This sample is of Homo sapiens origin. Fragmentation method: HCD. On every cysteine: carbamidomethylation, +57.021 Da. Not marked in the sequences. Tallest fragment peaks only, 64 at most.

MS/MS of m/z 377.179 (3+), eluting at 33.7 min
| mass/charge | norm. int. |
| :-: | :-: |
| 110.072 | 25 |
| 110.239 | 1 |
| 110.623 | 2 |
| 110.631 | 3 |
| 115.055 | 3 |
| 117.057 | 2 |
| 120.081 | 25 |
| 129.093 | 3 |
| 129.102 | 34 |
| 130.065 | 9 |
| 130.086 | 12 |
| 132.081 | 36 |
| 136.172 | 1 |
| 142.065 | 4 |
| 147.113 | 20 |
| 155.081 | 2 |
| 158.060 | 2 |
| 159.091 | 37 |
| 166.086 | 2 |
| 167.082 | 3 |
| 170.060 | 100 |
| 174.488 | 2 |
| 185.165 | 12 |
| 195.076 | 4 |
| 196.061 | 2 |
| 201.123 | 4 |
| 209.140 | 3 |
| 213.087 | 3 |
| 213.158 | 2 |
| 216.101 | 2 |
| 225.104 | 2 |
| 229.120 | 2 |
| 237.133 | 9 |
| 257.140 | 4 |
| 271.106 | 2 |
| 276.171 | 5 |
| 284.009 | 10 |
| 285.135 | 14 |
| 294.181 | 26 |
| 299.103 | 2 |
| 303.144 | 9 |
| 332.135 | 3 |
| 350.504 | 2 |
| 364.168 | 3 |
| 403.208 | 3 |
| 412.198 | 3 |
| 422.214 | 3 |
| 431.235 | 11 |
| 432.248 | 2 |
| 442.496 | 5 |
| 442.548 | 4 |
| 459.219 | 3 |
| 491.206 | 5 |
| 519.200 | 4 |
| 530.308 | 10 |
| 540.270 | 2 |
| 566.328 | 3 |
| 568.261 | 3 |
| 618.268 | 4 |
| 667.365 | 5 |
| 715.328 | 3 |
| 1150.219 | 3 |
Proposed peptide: WEM(ox)HVHFK [firm]
Theoretical neutral mass: 1128.5175 Da; Source protein: Vesicular integral-membrane protein VIP36 (LMAN2, Q12907); Protein's organism: Homo sapiens
Assigned peaks:
* 110.072 = Imm-H
* 120.081 = Imm-F
* 129.102 = y(1)-18
* 130.086 = y(1)-17
* 147.113 = y(1)
* 159.091 = Imm-W
* 276.171 = y(2)-18
* 294.181 = y(2)
* 431.235 = y(3)
* 530.308 = y(4)
* 667.365 = y(5)